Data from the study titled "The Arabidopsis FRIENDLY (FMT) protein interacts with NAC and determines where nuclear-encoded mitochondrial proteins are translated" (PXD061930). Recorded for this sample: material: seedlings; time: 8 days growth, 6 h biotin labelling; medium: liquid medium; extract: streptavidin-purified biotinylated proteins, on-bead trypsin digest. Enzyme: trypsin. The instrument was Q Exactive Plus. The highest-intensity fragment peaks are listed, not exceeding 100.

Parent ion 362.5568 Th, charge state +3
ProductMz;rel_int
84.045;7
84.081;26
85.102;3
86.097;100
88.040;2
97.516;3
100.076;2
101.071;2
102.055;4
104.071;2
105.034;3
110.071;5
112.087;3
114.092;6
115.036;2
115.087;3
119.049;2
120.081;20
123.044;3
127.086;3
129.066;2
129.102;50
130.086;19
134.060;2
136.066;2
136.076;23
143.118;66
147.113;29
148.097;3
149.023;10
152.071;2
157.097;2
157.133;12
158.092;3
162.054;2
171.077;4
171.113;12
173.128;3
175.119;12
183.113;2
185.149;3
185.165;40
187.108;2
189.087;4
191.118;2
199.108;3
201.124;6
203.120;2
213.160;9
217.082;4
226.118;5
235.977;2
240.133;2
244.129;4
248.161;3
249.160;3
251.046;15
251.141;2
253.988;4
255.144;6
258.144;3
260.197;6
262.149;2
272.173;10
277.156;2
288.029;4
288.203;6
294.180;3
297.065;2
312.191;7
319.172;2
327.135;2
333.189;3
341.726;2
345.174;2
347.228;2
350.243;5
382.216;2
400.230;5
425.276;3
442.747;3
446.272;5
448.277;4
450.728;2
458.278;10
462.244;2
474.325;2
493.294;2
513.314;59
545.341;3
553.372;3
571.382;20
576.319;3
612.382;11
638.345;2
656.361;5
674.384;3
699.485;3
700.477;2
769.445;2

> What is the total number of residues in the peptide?
Peptide length = 10 residues.

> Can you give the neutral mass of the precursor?
1084.649 Da, which is the difference m/z − 1.00728 multiplied by 3.

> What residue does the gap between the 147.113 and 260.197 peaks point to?
The match is leucine or isoleucine (L/I): gap 113.084, residue mass 113.084.

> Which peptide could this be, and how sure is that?
AVTDKPTLIK (99%)

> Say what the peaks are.
84.081 -> immonium K-NH3 | 86.097 -> immonium L/I | 88.040 -> immonium D | 129.102 -> y1-H2O | 130.086 -> y1-NH3 | 143.118 -> a2 | 147.113 -> y1 | 171.113 -> b2 | 258.144 -> b5++ | 260.197 -> y2 | 272.173 -> y7+++ | 294.180 -> PTL-H2O internal | 312.191 -> PTL internal | 341.726 -> y6-NH3++ | 350.243 -> y6++ | 425.276 -> PTLI internal | 458.278 -> y8++ | 474.325 -> y4 | 553.372 -> y5-H2O | 571.382 -> y5